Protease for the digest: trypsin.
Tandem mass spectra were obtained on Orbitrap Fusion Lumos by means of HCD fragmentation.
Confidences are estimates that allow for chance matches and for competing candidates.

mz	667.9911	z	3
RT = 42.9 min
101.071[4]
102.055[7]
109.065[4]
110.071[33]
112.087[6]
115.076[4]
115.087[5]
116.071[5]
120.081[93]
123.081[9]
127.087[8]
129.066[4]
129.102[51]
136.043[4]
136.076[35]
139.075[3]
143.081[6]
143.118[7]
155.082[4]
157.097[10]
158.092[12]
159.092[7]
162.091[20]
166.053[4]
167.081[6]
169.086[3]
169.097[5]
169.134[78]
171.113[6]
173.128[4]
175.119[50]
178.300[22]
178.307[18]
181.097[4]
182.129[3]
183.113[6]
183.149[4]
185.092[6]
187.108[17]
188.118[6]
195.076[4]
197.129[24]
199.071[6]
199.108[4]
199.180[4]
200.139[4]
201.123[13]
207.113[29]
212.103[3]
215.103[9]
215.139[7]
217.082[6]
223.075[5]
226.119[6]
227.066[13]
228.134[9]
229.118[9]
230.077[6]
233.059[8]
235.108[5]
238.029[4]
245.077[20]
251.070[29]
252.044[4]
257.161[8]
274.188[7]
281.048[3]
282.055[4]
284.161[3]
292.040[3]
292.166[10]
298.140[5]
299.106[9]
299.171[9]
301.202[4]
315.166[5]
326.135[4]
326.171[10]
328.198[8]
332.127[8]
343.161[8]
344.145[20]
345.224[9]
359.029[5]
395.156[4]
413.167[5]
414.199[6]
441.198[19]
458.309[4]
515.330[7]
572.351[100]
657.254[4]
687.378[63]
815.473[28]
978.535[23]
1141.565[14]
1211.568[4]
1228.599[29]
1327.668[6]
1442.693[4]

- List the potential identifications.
  FSPVEDVSM[+31.9898]YKDGGIAVR
Chance of being right: 0.90
Other contenders: none found

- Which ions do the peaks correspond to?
  E immonium	102.06
R-NH3 immonium	112.09
F immonium	120.08
Y immonium	136.08
internal GI-CO	143.12
internal SP-CO	157.10
y1-NH3	158.09
internal SP-H2O	167.08
internal VS-H2O	169.10
internal PV-CO	169.13
internal GI	171.11
y1	175.12
internal SP	185.09
internal VS	187.11
internal PV	197.13
internal VE-CO	201.12
a2	207.11
internal DV	215.10
internal ED-CO	217.08
internal SM[+31.9898]-CO	223.08
internal ED-H2O	227.07
internal GGI	228.13
internal VE	229.12
internal DGG	230.08
internal SM[+31.9898]-H2O	233.06
b2	235.11
internal ED	245.08
internal SM[+31.9898]	251.07
y2-NH3	257.16
y2	274.19
internal SPV	284.16
internal YK	292.17
internal GGIA	299.17
internal VED-H2O	326.14
internal PVE	326.17
y3-NH3	328.20
internal DGGI	343.16
internal VED	344.15
y3	345.22
internal PVED	441.20
y4	458.31
y5	515.33
y6	572.35
y7	687.38
y8	815.47
y9	978.54
y10	1141.57
y11-NH3	1211.57
y11	1228.60
y12	1327.67
y13	1442.69

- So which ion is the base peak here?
  Peak m/z 572.351 -> y6: the last 6 residues (GGIAVR), charge 1+.

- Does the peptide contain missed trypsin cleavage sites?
  After K11; 1 in total.

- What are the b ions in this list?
  b2.